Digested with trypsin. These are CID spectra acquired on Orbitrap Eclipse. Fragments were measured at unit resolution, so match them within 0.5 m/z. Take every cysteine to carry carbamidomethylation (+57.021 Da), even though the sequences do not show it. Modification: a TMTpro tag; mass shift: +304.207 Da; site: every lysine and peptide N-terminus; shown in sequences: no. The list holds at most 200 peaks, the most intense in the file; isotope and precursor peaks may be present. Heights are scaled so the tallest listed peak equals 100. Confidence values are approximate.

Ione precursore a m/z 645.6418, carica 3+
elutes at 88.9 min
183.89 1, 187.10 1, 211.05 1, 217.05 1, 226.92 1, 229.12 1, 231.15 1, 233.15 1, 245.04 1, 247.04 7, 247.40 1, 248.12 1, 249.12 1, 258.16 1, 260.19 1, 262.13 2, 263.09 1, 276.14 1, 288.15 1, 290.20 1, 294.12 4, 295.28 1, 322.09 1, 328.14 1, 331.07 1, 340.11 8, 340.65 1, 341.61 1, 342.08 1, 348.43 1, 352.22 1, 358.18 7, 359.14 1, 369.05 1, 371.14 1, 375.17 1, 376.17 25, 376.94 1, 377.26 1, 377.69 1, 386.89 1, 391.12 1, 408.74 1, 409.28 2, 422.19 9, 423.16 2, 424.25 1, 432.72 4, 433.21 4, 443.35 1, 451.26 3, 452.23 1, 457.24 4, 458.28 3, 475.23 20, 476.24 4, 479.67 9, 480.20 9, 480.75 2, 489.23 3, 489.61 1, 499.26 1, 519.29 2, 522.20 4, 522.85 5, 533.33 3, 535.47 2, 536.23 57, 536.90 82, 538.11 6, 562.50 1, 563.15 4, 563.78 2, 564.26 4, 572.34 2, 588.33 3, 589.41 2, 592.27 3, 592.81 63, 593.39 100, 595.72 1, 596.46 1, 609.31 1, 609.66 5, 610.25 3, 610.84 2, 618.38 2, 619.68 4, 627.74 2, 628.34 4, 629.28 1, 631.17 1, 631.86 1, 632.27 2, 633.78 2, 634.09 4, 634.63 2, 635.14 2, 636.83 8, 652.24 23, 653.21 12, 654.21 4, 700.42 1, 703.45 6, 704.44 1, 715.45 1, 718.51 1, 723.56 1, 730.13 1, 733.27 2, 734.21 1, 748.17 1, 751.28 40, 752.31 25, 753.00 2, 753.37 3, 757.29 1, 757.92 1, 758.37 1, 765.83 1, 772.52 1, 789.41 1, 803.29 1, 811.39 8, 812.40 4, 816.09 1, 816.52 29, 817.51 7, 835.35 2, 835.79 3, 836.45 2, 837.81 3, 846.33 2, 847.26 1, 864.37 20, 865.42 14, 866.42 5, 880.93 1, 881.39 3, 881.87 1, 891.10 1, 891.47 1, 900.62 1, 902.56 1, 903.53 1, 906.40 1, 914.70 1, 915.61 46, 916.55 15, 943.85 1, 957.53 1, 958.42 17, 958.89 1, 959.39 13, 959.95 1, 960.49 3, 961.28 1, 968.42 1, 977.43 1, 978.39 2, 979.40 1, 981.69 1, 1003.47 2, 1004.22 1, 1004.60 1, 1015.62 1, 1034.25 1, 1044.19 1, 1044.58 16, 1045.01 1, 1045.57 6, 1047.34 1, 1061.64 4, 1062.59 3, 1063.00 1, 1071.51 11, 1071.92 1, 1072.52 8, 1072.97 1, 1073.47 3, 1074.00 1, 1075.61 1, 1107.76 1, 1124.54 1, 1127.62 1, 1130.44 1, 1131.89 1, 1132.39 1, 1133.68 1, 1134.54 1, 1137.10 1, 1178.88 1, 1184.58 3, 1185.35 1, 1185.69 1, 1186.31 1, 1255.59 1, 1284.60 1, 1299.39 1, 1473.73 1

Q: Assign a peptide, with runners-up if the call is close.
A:
1. DDFEFILVDDCSR: almost certain, 99%

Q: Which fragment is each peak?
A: y2 (262.13), y6²⁺ (376.17), y3 (422.19), y3+i (423.16), y7²⁺ (432.72), b5²⁺ (479.67), y8²⁺ (489.23), b6²⁺ (536.23), b7²⁺ (592.81), y5 (652.24), y5+i (653.21), y6-H2O (733.27), y6-H2O+i (734.21), y6 (751.28), y6+i (752.31), b4 (811.39), b4+i (812.40), y7 (864.37), y7+i (865.42), b5 (958.42), b6 (1071.51), b7 (1184.58)

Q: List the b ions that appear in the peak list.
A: b4, b5, b6 and b7.

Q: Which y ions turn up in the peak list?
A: y2, y3, y5, y6, y7 and y8.

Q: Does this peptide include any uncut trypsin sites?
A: No, none.